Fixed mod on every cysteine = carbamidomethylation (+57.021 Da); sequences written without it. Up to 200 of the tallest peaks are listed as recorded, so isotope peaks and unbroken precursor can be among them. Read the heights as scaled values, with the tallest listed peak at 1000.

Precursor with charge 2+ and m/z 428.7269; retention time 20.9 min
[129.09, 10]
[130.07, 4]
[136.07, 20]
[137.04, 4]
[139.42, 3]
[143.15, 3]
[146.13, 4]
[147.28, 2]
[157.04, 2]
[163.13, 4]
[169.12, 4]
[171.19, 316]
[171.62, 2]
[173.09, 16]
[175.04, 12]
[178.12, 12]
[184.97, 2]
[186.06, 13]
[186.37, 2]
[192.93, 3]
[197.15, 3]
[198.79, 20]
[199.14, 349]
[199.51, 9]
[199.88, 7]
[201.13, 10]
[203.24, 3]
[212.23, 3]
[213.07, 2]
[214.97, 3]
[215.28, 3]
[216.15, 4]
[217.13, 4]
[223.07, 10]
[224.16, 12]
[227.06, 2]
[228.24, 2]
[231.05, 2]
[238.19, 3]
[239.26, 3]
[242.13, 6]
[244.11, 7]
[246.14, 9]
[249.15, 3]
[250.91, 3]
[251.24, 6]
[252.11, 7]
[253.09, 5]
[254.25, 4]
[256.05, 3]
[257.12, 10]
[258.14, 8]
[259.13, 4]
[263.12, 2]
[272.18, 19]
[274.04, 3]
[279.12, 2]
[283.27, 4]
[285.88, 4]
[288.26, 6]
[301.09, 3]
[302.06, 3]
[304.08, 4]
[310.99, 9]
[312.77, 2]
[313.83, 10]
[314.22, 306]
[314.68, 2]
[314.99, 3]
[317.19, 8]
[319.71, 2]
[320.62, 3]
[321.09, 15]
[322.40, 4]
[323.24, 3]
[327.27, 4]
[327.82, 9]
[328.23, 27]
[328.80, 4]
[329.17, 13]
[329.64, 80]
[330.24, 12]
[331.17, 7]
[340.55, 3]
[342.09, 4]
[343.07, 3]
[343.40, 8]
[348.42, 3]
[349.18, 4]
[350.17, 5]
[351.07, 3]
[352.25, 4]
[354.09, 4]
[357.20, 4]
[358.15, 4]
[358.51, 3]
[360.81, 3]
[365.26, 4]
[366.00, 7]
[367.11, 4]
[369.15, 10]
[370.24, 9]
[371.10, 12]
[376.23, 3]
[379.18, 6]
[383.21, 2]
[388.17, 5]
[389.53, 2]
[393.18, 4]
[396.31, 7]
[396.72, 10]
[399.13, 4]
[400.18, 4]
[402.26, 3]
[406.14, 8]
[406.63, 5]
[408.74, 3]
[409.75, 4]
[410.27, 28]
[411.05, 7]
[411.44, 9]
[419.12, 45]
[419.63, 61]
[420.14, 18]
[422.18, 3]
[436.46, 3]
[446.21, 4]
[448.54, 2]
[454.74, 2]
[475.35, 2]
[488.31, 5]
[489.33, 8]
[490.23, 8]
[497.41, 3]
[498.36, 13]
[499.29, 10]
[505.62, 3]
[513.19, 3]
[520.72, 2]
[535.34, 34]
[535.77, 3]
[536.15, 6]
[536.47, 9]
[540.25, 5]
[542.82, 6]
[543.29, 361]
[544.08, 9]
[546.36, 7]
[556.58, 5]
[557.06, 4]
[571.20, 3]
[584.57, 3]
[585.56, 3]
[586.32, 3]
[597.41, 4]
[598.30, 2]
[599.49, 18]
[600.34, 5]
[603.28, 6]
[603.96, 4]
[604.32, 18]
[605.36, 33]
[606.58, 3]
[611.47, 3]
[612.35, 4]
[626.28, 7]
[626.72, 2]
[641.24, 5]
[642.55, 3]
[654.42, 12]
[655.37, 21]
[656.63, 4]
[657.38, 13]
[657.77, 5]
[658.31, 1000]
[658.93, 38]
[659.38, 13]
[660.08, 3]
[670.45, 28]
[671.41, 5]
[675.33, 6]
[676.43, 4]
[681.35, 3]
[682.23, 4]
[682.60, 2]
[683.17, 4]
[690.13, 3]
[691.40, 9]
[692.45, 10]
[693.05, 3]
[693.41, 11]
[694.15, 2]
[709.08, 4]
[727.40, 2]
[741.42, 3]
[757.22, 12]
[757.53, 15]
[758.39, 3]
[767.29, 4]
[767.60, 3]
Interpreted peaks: y5 (543.29), y6 +D (658.31), y6++ (329.64), b2 +VV (199.14), b3 +D (314.22), a2 (171.19), precursor-H2O++ (419.63)
Peptide: VVDPEAAR (good)
Molecular formula: C36H61N11O13
Precursor error: -6.7 ppm
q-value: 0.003
Taxon: Prymnesium parvum
Order not fixed by the main ion series: P4-R8

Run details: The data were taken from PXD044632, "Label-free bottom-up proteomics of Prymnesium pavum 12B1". The sample under study is from Prymnesium parvum. The sample: strain: 12B1; material: lyophilized cell pellet; extract: tryptic peptides (urea/SDS lysate). The peptides come from proteins digested with trypsin. Run on Orbitrap Fusion, fragmented with CID. MS2 resolution: low (0.5 m/z tolerance).